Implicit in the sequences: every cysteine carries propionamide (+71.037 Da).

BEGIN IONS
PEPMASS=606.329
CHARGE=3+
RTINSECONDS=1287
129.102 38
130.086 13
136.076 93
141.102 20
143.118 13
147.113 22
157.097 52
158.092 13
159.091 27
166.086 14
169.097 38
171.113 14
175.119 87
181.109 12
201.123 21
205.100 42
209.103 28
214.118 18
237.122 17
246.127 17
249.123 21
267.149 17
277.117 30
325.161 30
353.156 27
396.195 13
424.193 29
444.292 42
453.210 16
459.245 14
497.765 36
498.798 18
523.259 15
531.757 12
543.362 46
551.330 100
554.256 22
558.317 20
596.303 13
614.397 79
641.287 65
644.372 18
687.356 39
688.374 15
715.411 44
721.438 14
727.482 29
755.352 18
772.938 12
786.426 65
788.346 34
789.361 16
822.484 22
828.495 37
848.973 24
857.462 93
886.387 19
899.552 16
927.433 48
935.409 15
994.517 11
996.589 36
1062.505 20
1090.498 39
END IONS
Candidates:
1) CVDRPVEGYLAVAVVR (fairly confident)
Mods: only the fixed ones
Elemental formula: C80H133N23O23S
Intensity explained: 26%
Protein match: Lactotransferrin (LTF, P02788)
Location: 446-461
Precursor neutral mass: 1815.965 Da
Cleavage: one end was not made by the enzyme
Order not fixed by the main ion series: C1-G8, A13-V15
Fragment matches: 136.076 (immonium Y), 158.092 (y1-NH3), 175.119 (y1), 246.127 (a2), 444.292 (y4), 543.362 (y5), 614.397 (y6), 727.482 (y7), 927.433 (b8), 1062.505 (a9), 1090.498 (b9)

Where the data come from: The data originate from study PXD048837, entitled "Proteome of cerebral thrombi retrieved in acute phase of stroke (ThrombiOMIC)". organism=Homo sapiens. Proteomic profiling of cerebral thrombi retrieved by mechanical thrombectomy from acute ischemic stroke patients with large vessel occlusion, aimed at finding biomarkers of clinical outcome and understanding stroke physiopathology. Thrombus lysates were separated into gel portions (130-40 kDa and 40-15 kDa) and analysed by label-free LC-MS/MS; these runs are the 130-40 kDa portion of six thrombi. Thrombi homogenized in urea/thiourea/DDM/DTT lysis buffer, 100 µg protein short-run on urea PAGE, gel cut at 40 kDa, in-gel trypsin digestion; nanoLC (EASY-Spray C18, 120 min gradient) on Q Exactive Plus, label-free DDA. Experimental condition: material: cerebral thrombus; clinical group: acute ischemic stroke with large vessel occlusion; treatment: mechanical thrombectomy; extract: gel portion 130-40 kDa, in-gel tryptic digest. The protease used was trypsin. Precursors were fragmented using HCD.